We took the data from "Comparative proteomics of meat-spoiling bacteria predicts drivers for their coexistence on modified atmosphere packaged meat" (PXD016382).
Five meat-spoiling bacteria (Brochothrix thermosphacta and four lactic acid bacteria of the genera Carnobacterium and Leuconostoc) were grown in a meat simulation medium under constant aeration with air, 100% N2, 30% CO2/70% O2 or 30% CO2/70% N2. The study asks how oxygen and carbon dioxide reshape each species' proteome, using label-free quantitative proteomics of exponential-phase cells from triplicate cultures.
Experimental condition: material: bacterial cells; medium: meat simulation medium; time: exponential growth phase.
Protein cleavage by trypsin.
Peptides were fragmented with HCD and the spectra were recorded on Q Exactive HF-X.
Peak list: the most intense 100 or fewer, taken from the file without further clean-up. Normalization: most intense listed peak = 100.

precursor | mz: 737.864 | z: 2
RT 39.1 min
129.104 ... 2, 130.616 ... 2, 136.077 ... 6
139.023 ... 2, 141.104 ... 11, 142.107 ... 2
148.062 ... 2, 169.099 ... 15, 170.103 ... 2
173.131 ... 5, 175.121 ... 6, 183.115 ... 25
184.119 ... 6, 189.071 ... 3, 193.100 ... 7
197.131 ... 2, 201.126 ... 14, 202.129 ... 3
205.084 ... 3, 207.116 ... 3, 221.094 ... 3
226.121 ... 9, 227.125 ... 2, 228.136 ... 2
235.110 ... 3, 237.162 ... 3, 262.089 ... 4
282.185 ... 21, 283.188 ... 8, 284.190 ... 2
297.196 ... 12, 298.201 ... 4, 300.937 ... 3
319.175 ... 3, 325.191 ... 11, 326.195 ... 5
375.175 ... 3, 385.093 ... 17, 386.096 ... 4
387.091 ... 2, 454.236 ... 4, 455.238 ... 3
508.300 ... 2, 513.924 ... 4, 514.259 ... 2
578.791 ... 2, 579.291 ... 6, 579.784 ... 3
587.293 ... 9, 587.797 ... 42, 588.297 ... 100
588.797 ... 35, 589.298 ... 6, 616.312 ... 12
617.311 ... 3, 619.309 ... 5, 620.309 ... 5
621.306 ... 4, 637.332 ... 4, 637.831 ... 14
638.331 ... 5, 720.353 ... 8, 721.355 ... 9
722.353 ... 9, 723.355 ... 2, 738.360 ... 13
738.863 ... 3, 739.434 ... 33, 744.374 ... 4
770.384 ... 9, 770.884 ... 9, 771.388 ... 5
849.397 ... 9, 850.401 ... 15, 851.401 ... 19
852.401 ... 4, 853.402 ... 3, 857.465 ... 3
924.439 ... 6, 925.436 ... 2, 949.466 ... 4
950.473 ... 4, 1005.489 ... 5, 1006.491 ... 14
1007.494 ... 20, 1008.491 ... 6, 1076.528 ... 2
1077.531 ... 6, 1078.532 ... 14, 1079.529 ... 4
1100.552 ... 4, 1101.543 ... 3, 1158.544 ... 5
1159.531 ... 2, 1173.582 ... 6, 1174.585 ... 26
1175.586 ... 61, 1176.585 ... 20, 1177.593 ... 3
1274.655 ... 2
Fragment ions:
175.121: y1 +R
319.175: y3 +GS
616.312: y6 +PAE
744.374: y7 +Q
857.465: y8 +L
1100.552: y10 +NE
262.089: b2 +M[+15.9949]N
375.175: b3 +L
617.311: y6 13C
Likeliest peptide: M[+15.9949]NLNELQPAEGSR, 90%
Chemical formula: C59H99N19O23S
Theoretical neutral mass: 1473.6882 Da
Bond coverage: 7 of 12
Protein match: Large ribosomal subunit protein uL15 (rplO, A0AB35G061)
Position in protein: 1-13
Apparently also in the isolation window: VTVPAGVETGQQMR (2+, m/z 736.89): b2 201.126, y5 619.309, y6 720.353, y7 849.397, y9 1005.489, y10 1076.528, y11 1173.582